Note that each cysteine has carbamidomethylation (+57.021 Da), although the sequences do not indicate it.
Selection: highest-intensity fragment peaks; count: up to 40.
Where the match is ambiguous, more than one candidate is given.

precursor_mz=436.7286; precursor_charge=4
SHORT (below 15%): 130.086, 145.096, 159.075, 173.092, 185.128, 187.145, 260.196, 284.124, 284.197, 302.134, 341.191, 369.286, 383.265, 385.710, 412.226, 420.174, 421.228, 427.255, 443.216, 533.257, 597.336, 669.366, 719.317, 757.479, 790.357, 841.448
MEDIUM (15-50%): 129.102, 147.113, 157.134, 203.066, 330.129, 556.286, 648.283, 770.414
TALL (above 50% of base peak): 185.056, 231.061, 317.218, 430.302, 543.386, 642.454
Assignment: KCMLDAALATLNTHGK
Certainty: 99%
PTMs: only the fixed ones
Formula: C73H126N22O23S2
Error: +2.6 ppm
Share of listed intensity explained: 26%
Backbone bonds with an ion: 11 of 15
From protein: Stalled ribosome sensor GCN1 (GCN1, Q92616)
Position in protein: 1274-1289
Protein's organism: Homo sapiens
Assignments:
y1: 147.113
y3: 341.191
y5: 556.286
y6: 669.366
y7: 770.414
y7++: 385.710
y8: 841.448
y8++: 421.228
b3: 420.174
b4: 533.257
b5: 648.283
b6: 719.317
b7: 790.357
y1-H2O: 129.102
y1-NH3: 130.086
y8-H2O++: 412.226
b8-H2O++: 443.216

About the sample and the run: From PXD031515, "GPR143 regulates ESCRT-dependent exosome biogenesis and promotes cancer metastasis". Organism: Homo sapiens. Instrument = Q Exactive.